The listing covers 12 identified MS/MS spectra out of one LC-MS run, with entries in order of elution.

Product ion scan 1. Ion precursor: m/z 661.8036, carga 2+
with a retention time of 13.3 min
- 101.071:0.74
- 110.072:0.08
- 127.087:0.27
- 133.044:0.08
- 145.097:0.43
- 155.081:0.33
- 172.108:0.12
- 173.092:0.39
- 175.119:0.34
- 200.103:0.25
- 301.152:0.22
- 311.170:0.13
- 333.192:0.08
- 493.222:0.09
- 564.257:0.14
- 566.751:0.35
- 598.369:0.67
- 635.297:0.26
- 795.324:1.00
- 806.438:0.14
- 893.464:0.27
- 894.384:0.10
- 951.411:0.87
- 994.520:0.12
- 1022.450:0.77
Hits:
1. TAQAGVC[+57.0215]AAC[+57.0215]SAR, very strong
Monoisotopic mass: 1321.5867 Da
Matched intensity: 80%
Order not shown by the fragments: T1-A2, S11-A12
Labelled peaks:
ion	m/z
y1	175.12
y3	333.19
y4	493.22
y5	564.26
y6	635.30
y7	795.32
y8	894.38
y9	951.41
y10	1022.45
b2	173.09
b3	301.15
y11-H2O^2	566.75
b2-H2O	155.08
a2	145.10
int AQ-CO	172.11
int AQ	200.10
immonium Q	101.07
immonium C(cam)	133.04

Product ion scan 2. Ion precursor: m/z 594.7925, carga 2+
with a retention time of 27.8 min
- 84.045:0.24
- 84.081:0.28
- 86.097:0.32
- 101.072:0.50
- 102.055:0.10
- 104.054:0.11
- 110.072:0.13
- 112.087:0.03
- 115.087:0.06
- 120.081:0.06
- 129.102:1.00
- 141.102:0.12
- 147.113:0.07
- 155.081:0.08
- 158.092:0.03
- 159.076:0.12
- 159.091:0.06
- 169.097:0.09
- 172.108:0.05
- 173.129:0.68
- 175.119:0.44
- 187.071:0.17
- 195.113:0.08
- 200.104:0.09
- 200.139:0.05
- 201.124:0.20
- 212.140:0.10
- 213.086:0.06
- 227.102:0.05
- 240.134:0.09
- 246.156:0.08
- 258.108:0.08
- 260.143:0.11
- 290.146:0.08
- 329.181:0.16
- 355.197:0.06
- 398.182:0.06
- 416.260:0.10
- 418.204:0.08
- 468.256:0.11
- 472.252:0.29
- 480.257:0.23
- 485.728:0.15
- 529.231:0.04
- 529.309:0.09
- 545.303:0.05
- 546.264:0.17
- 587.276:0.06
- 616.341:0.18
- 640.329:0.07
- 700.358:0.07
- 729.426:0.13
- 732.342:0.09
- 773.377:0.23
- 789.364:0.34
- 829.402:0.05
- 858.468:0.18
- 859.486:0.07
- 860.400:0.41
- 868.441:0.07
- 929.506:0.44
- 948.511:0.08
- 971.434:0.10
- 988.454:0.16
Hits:
1. SLQAGWQQDR, very strong
Monoisotopic mass: 1187.5683 Da
Matched intensity: 42%
Order not shown by the fragments: S1-L2
Labelled peaks:
ion	m/z
y1	175.12
y2	290.15
y3	418.20
y4	546.26
y5	732.34
y6	789.36
y7	860.40
y8	988.45
b2	201.12
b3	329.18
y1-NH3	158.09
y4-NH3	529.23
y8-NH3	971.43
y8-H2O^2	485.73
a2	173.13
immonium Q-NH3	84.05
immonium L/I	86.10
immonium Q	101.07
immonium R-NH3	112.09
immonium W	159.09
Likely co-fragmented peptide: MKAEIAEGAIR (2+, m/z 594.82): b2 260.14, y4 416.26, y5 545.30, y6 616.34, y7 729.43, y8 858.47, y9 929.51

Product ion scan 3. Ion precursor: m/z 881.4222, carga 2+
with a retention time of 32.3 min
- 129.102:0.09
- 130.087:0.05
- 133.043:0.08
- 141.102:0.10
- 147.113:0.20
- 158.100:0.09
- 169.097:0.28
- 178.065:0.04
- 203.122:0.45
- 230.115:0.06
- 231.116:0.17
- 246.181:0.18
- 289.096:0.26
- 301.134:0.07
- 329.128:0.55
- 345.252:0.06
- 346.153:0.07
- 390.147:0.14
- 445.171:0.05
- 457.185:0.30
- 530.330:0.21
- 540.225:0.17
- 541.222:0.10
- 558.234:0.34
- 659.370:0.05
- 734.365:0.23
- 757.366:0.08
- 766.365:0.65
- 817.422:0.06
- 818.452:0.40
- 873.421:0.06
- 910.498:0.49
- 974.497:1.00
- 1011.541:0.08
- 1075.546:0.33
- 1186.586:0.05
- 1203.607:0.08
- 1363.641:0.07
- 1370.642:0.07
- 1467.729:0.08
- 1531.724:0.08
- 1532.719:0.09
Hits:
1. MVPAC[+57.0215]QTPM[+15.9949]AEGQVVK, very strong
Monoisotopic mass: 1760.8259 Da
Matched intensity: 87%
Order not shown by the fragments: M1-V2, P3-A4, P8-A10, G12-Q13
Labelled peaks:
ion	m/z
y1	147.11
y2	246.18
y3	345.25
y5	530.33
y6	659.37
y9	974.50
y10	1075.55
y11	1203.61
y12	1363.64
y14	1531.72
y14^2	766.37
b2	231.12
y1-H2O	129.10
y1-NH3	130.09
y9-CH4SO	910.50
y10-CH4SO	1011.54
y11-NH3	1186.59
y14-CH4SO	1467.73
y14-CH4SO^2	734.37
y14-H2O^2	757.37
b5-H2O	541.22
a2	203.12
int PA-CO	141.10
int PA	169.10
int QT	230.12
int C[+57.0215]Q	289.10
int PAC[+57.0215]	329.13
int C[+57.0215]QT	390.15
int PAC[+57.0215]Q	457.19
int PAC[+57.0215]QT	558.23
immonium C(cam)	133.04
y14 iso1	1532.72

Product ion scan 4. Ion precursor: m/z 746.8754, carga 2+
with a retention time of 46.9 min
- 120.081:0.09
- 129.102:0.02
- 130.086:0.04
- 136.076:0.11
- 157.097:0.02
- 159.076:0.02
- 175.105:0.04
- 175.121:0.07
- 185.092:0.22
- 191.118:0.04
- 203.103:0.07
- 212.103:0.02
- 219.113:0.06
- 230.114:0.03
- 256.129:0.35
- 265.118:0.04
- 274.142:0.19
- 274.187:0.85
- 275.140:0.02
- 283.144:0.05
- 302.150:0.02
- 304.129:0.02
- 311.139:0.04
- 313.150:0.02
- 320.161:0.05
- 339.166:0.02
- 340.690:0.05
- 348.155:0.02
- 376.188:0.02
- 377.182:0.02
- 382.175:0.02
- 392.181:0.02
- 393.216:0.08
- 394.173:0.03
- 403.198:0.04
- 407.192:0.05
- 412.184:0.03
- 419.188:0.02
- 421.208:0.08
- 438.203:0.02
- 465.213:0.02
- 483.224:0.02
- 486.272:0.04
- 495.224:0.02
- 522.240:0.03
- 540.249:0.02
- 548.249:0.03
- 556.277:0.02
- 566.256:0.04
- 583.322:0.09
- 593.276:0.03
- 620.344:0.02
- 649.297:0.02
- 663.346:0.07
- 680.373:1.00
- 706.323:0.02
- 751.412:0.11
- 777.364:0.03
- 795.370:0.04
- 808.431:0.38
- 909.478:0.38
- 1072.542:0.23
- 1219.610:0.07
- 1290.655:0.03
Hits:
1. TTAFYTGAPPPDVR, very strong
Monoisotopic mass: 1491.7358 Da
Matched intensity: 88%
Order not shown by the fragments: P11-D12
Labelled peaks:
ion	m/z
y1	175.12
y2	274.19
y4	486.27
y5	583.32
y6	680.37
y7	751.41
y8	808.43
y9	909.48
y10	1072.54
y11	1219.61
y12	1290.66
b2	203.10
b3	274.14
b4	421.21
y6-NH3	663.35
b2-H2O	185.09
b3-H2O	256.13
b4-H2O	403.20
b5-H2O	566.26
b8-H2O	795.37
a4	393.22
int TG	159.08
int AF-CO	191.12
int TGA-H2O	212.10
int AF	219.11
int TGA	230.11
int YT	265.12
int FY-CO	283.14
int TAF-H2O	302.15
int FY	311.14
int TAF	320.16
int AFY	382.18
int PPPD	407.19
int FYT	412.18
int TAFY	483.22
immonium F	120.08
immonium Y	136.08

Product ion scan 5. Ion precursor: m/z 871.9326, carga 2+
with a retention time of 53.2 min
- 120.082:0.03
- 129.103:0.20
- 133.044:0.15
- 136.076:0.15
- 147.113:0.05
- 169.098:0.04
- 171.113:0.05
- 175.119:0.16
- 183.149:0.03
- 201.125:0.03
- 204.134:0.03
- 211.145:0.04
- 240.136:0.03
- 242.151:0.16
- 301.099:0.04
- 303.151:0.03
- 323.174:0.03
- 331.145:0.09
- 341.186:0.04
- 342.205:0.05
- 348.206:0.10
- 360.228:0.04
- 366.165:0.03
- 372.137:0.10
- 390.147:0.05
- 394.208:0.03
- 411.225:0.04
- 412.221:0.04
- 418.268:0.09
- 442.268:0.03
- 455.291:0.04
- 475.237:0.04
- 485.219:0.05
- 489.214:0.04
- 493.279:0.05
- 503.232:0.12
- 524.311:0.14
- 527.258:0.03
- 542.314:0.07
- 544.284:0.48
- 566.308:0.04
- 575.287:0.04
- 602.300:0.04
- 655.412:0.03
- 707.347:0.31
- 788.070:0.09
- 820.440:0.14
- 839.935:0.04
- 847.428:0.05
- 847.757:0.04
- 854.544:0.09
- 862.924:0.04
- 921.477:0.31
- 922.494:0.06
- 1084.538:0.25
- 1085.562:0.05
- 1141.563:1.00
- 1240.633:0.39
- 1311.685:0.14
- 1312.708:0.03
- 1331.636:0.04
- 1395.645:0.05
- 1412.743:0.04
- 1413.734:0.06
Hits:
1. LGC[+57.0215]TAVGYTIYPGSGAR, very strong
Monoisotopic mass: 1741.8458 Da
Matched intensity: 64%
Order not shown by the fragments: L1-G2, P12-A16
Labelled peaks:
ion	m/z
y1	175.12
y6	544.28
y7	707.35
y8	820.44
y9	921.48
y10	1084.54
y11	1141.56
y12	1240.63
y13	1311.69
y14	1412.74
b2	171.11
b3	331.15
b5	503.23
b6	602.30
y6-NH3	527.26
b5-H2O	485.22
a3	303.15
a5	475.24
p-H2O^2	862.92
int GC[+57.0215]TA	390.15
immonium C(cam)	133.04
immonium Y	136.08

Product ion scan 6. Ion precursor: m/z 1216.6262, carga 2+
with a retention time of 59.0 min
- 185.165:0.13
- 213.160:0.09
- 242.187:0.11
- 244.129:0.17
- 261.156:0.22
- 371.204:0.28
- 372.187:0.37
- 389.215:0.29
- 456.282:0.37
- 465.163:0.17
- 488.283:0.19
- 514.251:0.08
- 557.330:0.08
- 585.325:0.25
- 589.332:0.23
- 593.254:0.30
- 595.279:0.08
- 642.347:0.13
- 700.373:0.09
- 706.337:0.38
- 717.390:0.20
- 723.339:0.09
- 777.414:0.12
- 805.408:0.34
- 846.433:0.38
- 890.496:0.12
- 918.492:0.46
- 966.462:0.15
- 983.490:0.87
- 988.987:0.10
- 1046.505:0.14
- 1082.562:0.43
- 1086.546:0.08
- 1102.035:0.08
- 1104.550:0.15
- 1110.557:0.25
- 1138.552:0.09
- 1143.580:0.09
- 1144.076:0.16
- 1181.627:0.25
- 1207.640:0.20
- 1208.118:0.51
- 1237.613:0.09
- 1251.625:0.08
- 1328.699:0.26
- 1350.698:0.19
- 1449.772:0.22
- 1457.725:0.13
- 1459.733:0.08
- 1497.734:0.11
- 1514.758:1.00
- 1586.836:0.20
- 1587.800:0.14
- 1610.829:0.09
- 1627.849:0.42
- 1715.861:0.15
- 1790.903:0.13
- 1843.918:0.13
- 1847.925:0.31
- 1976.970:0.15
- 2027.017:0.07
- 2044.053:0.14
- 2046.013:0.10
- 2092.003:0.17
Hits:
1. VLKDEGYIGEFVVHEQTVQNK, very strong
Monoisotopic mass: 2431.2383 Da
Matched intensity: 87%
Order not shown by the fragments: V1-L2
Labelled peaks:
ion	m/z
y2	261.16
y3	389.22
y4	488.28
y5	589.33
y6	717.39
y7	846.43
y8	983.49
y9	1082.56
y10	1181.63
y11	1328.70
y12	1457.73
y13	1514.76
y14	1627.85
y15	1790.90
y16	1847.93
y17	1976.97
y17^2	988.99
y18	2092.00
y18^2	1046.51
y19^2	1110.56
b2	213.16
b4	456.28
b5	585.33
b6	642.35
b7	805.41
b8	918.49
b10	1104.55
b11	1251.63
b12	1350.70
b13	1449.77
b14	1586.84
b15	1715.86
b16	1843.92
b18	2044.05
b19^2	1086.55
b20^2	1143.58
y2-NH3	244.13
y3-H2O	371.20
y3-NH3	372.19
y8-NH3	966.46
y13-NH3	1497.73
y14-NH3	1610.83
y19-NH3^2	1102.04
b18-NH3	2027.02
a2	185.17
a5	557.33
a7	777.41
a8	890.50
p-NH3^2	1208.12
int LK	242.19
int DEGY	465.16
b20^2 iso1	1144.08

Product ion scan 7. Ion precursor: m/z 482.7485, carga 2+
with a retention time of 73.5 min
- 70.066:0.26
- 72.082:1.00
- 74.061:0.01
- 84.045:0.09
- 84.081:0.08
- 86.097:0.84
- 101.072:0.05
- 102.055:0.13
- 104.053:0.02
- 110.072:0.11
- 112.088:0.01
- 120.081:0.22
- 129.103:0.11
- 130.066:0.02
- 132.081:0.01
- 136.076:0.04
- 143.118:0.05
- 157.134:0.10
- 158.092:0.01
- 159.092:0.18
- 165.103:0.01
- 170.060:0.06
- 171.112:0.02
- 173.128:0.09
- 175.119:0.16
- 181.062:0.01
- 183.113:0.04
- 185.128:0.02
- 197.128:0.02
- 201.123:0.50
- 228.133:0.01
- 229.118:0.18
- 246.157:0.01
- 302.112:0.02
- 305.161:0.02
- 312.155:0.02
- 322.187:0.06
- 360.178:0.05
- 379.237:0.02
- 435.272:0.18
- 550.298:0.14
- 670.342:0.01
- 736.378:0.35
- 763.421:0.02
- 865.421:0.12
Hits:
1. VEWDLFR, very strong
Monoisotopic mass: 963.4814 Da
Matched intensity: 77%
Order not shown by the fragments: none
Labelled peaks:
ion	m/z
y1	175.12
y2	322.19
y3	435.27
y4	550.30
y5	736.38
y6	865.42
b2	229.12
y1-NH3	158.09
y2-NH3	305.16
y5-NH3^2	360.18
a2	201.12
int WD	302.11
immonium V	72.08
immonium E-H2O	84.05
immonium L/I	86.10
immonium E	102.06
immonium R-NH3	112.09
immonium F	120.08
immonium W	159.09

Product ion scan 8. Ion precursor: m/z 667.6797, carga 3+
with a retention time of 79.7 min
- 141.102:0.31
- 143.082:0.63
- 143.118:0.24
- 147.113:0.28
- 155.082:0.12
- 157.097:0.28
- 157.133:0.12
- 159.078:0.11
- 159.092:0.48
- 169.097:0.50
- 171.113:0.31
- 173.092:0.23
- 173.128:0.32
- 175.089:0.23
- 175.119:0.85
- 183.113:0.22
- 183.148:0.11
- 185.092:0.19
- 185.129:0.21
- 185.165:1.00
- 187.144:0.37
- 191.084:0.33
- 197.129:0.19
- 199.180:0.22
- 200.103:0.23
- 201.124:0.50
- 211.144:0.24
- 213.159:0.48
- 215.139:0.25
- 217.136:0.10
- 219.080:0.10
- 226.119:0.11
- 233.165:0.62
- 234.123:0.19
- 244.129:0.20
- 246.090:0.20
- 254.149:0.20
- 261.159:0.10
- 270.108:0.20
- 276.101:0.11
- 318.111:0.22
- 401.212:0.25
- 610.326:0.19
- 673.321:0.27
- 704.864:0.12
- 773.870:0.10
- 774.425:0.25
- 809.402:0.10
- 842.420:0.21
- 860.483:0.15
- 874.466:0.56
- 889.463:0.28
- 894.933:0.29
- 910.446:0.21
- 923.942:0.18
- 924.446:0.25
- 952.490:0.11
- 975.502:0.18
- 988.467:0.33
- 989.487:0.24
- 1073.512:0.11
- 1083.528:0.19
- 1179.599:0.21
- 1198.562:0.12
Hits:
1. IVTAASLFDGHDAAINVMR, strong
Monoisotopic mass: 2000.0149 Da
Matched intensity: 25%
Order not shown by the fragments: I1-V2, T3-L7, A13-M18
Labelled peaks:
ion	m/z
y1	175.12
y7	774.43
y8	889.46
y10	1083.53
y11	1198.56
y12^2	673.32
y17^2	894.93
b2	213.16
b10	975.50
a2	185.17
int TAA-H2O	226.12
int TAA	244.13

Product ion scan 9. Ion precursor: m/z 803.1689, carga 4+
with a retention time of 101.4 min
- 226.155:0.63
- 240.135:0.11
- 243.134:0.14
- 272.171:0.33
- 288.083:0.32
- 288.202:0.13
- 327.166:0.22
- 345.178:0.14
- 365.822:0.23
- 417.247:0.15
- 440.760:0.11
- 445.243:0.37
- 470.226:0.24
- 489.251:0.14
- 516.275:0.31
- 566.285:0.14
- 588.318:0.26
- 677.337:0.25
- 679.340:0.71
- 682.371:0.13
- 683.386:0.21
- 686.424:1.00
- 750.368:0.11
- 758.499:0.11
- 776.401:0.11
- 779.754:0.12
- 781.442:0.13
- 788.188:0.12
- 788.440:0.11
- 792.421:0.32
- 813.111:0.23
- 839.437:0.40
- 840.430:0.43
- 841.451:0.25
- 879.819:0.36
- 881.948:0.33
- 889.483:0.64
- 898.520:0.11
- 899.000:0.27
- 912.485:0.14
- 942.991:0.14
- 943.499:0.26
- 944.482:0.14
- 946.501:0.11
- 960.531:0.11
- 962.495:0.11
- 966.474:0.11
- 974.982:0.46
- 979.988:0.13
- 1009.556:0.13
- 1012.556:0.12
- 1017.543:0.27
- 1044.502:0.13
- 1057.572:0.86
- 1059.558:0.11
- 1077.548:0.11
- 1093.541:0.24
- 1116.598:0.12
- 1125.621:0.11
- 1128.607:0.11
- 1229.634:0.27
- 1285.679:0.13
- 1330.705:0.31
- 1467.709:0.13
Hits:
1. PKFTLVPPEIEAYADAHTTAPAPLFDELR, very strong
Monoisotopic mass: 3208.6445 Da
Matched intensity: 46%
Order not shown by the fragments: P1-K2, T4-V6, Y13-H17, F25-D26, L28-R29
Labelled peaks:
ion	m/z
y2	288.20
y3	417.25
y5	679.34
y6	792.42
y7	889.48
y7^2	445.24
y8	960.53
y9	1057.57
y10	1128.61
y11	1229.63
y12	1330.71
y17^2	944.48
y18^2	979.99
y19^2	1044.50
y26^3	946.50
b2	226.16
b6	686.42
b8^2	440.76
b9	1009.56
y8-NH3	943.50
int APA	240.14
int EI	243.13
int PPEIE	566.29

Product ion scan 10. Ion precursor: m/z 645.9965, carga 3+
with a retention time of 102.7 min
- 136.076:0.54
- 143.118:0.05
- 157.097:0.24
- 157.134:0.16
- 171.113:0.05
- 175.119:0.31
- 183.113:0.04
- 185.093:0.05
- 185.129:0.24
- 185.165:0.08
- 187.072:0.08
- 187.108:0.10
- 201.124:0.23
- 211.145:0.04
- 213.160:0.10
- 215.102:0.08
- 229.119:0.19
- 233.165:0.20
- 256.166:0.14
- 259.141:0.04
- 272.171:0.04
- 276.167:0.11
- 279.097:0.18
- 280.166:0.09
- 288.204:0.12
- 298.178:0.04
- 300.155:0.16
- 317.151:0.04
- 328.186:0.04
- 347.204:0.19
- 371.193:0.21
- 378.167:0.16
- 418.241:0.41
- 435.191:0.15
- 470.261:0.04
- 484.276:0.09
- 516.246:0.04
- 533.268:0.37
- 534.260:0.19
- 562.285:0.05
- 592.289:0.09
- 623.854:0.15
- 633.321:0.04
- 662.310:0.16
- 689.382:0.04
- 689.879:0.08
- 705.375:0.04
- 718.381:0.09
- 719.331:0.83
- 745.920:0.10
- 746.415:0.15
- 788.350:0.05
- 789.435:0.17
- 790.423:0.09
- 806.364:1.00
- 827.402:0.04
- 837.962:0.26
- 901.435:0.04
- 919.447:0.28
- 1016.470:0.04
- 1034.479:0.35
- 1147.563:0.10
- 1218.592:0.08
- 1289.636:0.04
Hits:
1. GVYDVLAALDLSGEDAATR, very strong
Monoisotopic mass: 1934.9585 Da
Matched intensity: 78%
Order not shown by the fragments: G1-V2, Y3-D4
Labelled peaks:
ion	m/z
y1	175.12
y2	276.17
y3	347.20
y4	418.24
y5	533.27
y6	662.31
y7	719.33
y8	806.36
y9	919.45
y10	1034.48
y11	1147.56
y12	1218.59
y13	1289.64
b2	157.10
b4	435.19
b5	534.26
b7	718.38
y2-NH3	259.14
y8-H2O	788.35
y9-H2O	901.44
y10-H2O	1016.47
b5-H2O	516.25
int LA-CO	157.13
int LS-H2O	183.11
int LA	185.13
int VL-CO	185.17
int GE	187.07
int DV-CO	187.11
int LS	201.12
int VL	213.16
int DV	215.10
int LD	229.12
int LAA	256.17
int YD	279.10
int ALD	300.16
int DVL	328.19
int AALD	371.19
int VYD	378.17
immonium Y	136.08

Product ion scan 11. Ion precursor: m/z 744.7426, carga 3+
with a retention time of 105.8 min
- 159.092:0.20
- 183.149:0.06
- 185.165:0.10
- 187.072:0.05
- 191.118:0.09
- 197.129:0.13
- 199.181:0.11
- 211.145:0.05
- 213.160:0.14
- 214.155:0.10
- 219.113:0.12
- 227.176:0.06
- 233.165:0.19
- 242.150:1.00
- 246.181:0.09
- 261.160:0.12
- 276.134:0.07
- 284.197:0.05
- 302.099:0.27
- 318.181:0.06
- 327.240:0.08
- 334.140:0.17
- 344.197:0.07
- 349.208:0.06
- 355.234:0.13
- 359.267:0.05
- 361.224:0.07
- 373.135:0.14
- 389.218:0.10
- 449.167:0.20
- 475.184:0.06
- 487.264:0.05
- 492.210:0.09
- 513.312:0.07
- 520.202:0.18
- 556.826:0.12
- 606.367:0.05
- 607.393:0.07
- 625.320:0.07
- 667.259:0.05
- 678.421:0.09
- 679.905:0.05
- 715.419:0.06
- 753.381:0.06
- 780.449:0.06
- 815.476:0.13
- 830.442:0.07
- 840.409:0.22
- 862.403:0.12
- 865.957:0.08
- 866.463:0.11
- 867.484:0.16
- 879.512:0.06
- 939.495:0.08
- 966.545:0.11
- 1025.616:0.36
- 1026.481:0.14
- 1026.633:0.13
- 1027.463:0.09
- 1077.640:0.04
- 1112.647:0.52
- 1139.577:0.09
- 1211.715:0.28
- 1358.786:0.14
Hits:
1. GAILFADDAFVSPLHATFLVK, very strong
Monoisotopic mass: 2231.1990 Da
Matched intensity: 68%
Order not shown by the fragments: G1-I3, P13-L14, A16-F18, V20-K21
Labelled peaks:
ion	m/z
y2	246.18
y3	359.27
y6	678.42
y7	815.48
y9	1025.62
y9^2	513.31
y10	1112.65
y10^2	556.83
y11	1211.72
y11^2	606.37
y12	1358.79
y13^2	715.42
y15^2	830.44
y16^2	865.96
y17^2	939.50
b3	242.15
b4	355.23
a3	214.16
a4	327.24
int PL-CO	183.15
int LV-CO	185.17
int AD	187.07
int FA-CO	191.12
int IL-CO	199.18
int PL	211.15
int LV	213.16
int FA	219.11
int IL	227.18
int LF-CO	233.17
int LF	261.16
int ADD	302.10
int AFV	318.18
int FAD	334.14
int ADDA	373.14
int FADD	449.17
y16^2 iso1	866.46

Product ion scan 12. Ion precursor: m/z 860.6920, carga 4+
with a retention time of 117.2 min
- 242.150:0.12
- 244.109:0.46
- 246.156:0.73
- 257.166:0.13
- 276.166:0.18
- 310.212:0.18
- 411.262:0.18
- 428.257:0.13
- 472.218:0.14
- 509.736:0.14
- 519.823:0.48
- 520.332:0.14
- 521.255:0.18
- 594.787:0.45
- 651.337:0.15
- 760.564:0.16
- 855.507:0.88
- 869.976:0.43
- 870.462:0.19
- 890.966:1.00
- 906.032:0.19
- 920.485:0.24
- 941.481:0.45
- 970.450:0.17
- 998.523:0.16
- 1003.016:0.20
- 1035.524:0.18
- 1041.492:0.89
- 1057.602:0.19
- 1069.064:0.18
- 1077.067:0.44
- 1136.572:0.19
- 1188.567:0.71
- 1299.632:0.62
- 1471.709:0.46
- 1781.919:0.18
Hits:
1. AVSEGDRSPAAFVSALTPIVTAYTDGFNKLDAR, strong
Monoisotopic mass: 3438.7419 Da
Matched intensity: 57%
Order not shown by the fragments: A1-A10, S14-L16, P18-V20, T21-A22, D25-D31, A32-R33
Labelled peaks:
ion	m/z
y2	246.16
y9	1035.52
y10	1136.57
y11	1299.63
y13	1471.71
y16^2	890.97
y17^2	941.48
y20^2	1077.07
b10	970.45
b11	1041.49
b11^2	521.26
b12	1188.57
b12^2	594.79
int PIV	310.21
int TPIV	411.26

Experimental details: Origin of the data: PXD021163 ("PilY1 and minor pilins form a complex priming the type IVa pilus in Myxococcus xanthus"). Organism: Myxococcus xanthus DK 1622. The sample: strain: DK1622 derivative. Proteolysis was carried out with trypsin. Data were collected on Q Exactive.